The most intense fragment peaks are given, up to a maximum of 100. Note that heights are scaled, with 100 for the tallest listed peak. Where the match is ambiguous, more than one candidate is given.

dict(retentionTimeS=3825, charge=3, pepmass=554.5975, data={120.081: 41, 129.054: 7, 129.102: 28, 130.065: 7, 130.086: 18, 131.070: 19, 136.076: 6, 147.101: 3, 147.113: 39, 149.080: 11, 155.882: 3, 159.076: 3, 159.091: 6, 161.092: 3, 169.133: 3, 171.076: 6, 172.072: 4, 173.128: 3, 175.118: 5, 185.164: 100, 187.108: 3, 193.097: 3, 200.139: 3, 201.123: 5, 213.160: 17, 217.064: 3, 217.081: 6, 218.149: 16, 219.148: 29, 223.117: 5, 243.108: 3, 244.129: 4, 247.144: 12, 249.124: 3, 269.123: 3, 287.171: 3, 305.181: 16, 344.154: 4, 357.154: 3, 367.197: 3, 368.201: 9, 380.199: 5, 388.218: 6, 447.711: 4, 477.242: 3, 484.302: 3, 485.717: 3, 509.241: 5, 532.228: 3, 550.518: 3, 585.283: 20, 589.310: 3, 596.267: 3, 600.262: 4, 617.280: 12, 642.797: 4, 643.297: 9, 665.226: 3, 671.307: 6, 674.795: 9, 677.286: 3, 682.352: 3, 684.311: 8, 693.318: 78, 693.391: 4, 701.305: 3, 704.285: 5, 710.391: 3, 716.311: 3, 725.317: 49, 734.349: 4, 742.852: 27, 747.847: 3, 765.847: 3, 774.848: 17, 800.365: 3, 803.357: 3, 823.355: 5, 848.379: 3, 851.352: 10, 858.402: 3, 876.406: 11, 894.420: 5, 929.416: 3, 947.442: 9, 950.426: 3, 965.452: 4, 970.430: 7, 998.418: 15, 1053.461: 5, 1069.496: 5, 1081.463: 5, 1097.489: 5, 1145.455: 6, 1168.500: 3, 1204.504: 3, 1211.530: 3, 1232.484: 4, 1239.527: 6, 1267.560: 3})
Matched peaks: 185.164 [a2], 693.318 [y12-CH4SO^2], 725.317 [y12^2], 120.081 [imm F], 147.113 [y1], 129.102 [y1-H2O], 742.852 [y13-CH4SO^2], 585.283 [y10-CH4SO^2], 130.086 [y1-NH3], 213.160 [b2], 774.848 [y13^2], 218.149 [y2], 305.181 [y3], 617.280 [y10^2], 674.795 [y11^2], 388.218 [y4-CH4SO], 201.123 [y2-NH3], 509.241 [y8^2], 642.797 [y11-CH4SO^2], 200.139 [y2-H2O], 287.171 [y3-H2O], 477.242 [y8-CH4SO^2], 765.847 [y13-H2O^2], 682.352 [y6-CH4SO], 716.311 [y12-H2O^2]
Candidate peptides: {"IVTDTDRDFFM[+15.9949]SAK": "99%"}
Formula: C72H112N18O25S
Calculated mass: 1660.7767 Da
Mass error: -3.6 ppm
Intensity explained: 57%
Bond coverage: 8 of 13
Protein's organism: Marchantia polymorpha
Observed mass: 1660.771 Da

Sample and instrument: The sample was taken from Marchantia polymorpha. The peptides come from proteins digested with trypsin. Fragment spectra were generated by HCD and measured on Orbitrap Exploris 480.